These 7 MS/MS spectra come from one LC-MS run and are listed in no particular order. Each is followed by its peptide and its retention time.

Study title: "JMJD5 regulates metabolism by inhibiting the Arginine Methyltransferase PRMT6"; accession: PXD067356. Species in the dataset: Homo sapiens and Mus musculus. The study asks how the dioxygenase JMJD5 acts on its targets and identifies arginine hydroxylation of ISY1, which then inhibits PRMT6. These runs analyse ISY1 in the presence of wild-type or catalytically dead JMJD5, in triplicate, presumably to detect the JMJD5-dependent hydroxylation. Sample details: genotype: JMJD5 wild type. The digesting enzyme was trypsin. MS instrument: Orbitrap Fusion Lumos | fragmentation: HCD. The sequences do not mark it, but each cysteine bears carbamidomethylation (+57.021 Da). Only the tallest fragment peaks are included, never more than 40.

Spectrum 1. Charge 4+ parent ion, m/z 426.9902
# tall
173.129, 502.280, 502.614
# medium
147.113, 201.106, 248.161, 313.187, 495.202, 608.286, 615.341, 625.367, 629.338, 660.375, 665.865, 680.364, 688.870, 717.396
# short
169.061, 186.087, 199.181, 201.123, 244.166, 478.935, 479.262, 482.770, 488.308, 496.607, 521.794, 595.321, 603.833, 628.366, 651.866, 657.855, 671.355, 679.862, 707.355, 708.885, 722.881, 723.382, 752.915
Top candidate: SIANLIERRQFETK
Posterior probability: 99%
Interpreted peaks: {"147.113": "y1", "248.161": "y2", "482.770": "y7^2", "603.833": "y9^2", "660.375": "y10^2", "717.396": "y11^2", "752.915": "y12^2", "502.280": "y12^3", "201.123": "b2", "595.321": "y9-NH3^2", "651.866": "y10-NH3^2", "708.885": "y11-NH3^2", "173.129": "a2", "244.166": "a3", "186.087": "int(AN)", "502.614": "y12^3+i"}
RT (min): 32.7

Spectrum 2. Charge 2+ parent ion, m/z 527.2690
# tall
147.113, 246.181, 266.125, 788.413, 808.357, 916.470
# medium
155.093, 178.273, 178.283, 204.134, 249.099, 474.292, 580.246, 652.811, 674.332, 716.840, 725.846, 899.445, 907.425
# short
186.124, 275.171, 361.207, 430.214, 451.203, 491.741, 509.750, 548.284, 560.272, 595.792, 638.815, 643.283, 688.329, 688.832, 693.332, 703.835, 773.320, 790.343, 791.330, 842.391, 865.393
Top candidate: HQNAELDVK
Posterior probability: 99%
Interpreted peaks: {"147.113": "y1", "246.181": "y2", "361.207": "y3", "474.292": "y4", "788.413": "y7", "916.470": "y8", "266.125": "b2", "451.203": "b4", "580.246": "b5", "693.332": "b6", "808.357": "b7", "907.425": "b8", "899.445": "y8-NH3", "249.099": "b2-NH3", "790.343": "b7-H2O", "791.330": "b7-NH3"}
RT (min): 17.1

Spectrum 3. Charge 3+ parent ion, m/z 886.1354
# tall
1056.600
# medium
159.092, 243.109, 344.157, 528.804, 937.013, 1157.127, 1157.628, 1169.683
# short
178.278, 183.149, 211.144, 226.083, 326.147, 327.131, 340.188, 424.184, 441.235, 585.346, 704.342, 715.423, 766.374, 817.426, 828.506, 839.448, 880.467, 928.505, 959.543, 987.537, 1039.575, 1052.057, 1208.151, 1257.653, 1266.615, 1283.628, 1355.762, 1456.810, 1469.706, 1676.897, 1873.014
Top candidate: QNTPLETPVGYTWIPMLQNGRLK
Posterior probability: 99%
Interpreted peaks: {"715.423": "y6", "828.506": "y7", "959.543": "y8", "1056.600": "y9", "528.804": "y9^2", "1169.683": "y10", "585.346": "y10^2", "1355.762": "y11", "1456.810": "y12", "1676.897": "y14", "1873.014": "y16", "937.013": "y16^2", "987.537": "y17^2", "1052.057": "y18^2", "1157.127": "y20^2", "243.109": "b2", "344.157": "b3", "1039.575": "y9-NH3", "928.505": "y16-NH3^2", "226.083": "b2-NH3", "326.147": "b3-H2O", "327.131": "b3-NH3", "424.184": "b4-NH3", "766.374": "b7-H2O", "1283.628": "b12-H2O", "1469.706": "b13-H2O", "880.467": "p-NH3^3", "183.149": "int(PL-CO)", "211.144": "int(PL)", "340.188": "int(PLE)", "441.235": "int(TPLE)", "704.342": "int(PVGYTW)", "159.092": "imm(W)", "1157.628": "y20^2+i"}
RT (min): 50.0

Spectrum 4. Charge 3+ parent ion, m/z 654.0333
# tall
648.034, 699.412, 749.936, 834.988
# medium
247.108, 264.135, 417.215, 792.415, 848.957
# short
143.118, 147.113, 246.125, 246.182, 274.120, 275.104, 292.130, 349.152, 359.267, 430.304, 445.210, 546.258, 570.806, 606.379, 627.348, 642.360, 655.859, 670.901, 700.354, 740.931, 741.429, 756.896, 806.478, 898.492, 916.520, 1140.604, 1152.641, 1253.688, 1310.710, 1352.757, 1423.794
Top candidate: QYGITGENVRGELLALVK
Posterior probability: 99%
Interpreted peaks: {"147.113": "y1", "246.182": "y2", "359.267": "y3", "430.304": "y4", "606.379": "y11^2", "670.901": "y12^2", "699.412": "y13^2", "749.936": "y14^2", "806.478": "y15^2", "834.988": "y16^2", "916.520": "y17^2", "292.130": "b2", "349.152": "b3", "740.931": "y14-H2O^2", "741.429": "y14-NH3^2", "274.120": "b2-H2O", "275.104": "b2-NH3", "445.210": "b4-NH3", "546.258": "b5-NH3", "700.354": "b13-H2O^2", "756.896": "b14-H2O^2", "792.415": "b15-H2O^2", "848.957": "b16-H2O^2", "898.492": "b17-H2O^2", "264.135": "a2", "648.034": "p-H2O^3"}
RT (min): 45.2

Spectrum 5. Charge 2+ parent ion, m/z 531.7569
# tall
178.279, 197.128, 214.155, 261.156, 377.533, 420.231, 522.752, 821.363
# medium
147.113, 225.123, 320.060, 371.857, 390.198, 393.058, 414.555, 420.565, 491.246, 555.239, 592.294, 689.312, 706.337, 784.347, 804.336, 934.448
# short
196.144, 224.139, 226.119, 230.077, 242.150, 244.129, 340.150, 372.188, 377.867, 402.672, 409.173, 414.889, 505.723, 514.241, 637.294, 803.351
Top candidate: QLDNTTENK
Posterior probability: 99%
Interpreted peaks: {"147.113": "y1", "261.156": "y2", "390.198": "y3", "491.246": "y4", "592.294": "y5", "706.337": "y6", "821.363": "y7", "934.448": "y8", "242.150": "b2", "244.129": "y2-NH3", "372.188": "y3-H2O", "689.312": "y6-NH3", "803.351": "y7-H2O", "804.336": "y7-NH3", "402.672": "y7-NH3^2", "224.139": "b2-H2O", "225.123": "b2-NH3", "340.150": "b3-NH3", "555.239": "b5-NH3", "784.347": "b7-H2O", "214.155": "a2", "522.752": "p-H2O^2", "230.077": "int(DN)"}
RT (min): 7.1

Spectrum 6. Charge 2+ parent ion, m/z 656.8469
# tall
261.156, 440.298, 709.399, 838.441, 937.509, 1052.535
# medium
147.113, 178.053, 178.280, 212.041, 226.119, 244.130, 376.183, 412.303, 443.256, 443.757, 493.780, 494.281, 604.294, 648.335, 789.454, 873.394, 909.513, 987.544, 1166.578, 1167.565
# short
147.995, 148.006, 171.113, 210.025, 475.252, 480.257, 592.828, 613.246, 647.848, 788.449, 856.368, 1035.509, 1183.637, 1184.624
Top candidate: RLGLPGDEVDNK
Posterior probability: 99%
Interpreted peaks: {"147.113": "y1", "261.156": "y2", "376.183": "y3", "475.252": "y4", "604.294": "y5", "873.394": "y8", "440.298": "b4", "709.399": "b7", "838.441": "b8", "937.509": "b9", "1052.535": "b10", "1166.578": "b11", "244.130": "y2-NH3", "856.368": "y8-NH3", "1035.509": "b10-NH3", "412.303": "a4", "909.513": "a9", "648.335": "p-NH3^2", "171.113": "int(LG)", "613.246": "int(PGDEVD)"}
RT (min): 27.5

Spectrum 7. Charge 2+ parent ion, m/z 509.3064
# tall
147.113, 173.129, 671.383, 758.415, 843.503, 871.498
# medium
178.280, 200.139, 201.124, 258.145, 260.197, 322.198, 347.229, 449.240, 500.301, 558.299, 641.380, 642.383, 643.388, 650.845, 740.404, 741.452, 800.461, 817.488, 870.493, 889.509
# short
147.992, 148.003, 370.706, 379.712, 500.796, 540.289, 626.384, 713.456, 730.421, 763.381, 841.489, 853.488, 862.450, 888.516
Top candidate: SLSRNISLK
Posterior probability: 99%
Interpreted peaks: {"147.113": "y1", "260.197": "y2", "347.229": "y3", "817.488": "y7", "201.124": "b2", "558.299": "b5", "671.383": "b6", "758.415": "b7", "379.712": "b7^2", "871.498": "b8", "800.461": "y7-NH3", "540.289": "b5-H2O", "740.404": "b7-H2O", "370.706": "b7-H2O^2", "853.488": "b8-H2O", "173.129": "a2", "643.388": "a6", "730.421": "a7", "843.503": "a8", "500.301": "p-H2O^2", "500.796": "p-NH3^2"}
RT (min): 23.8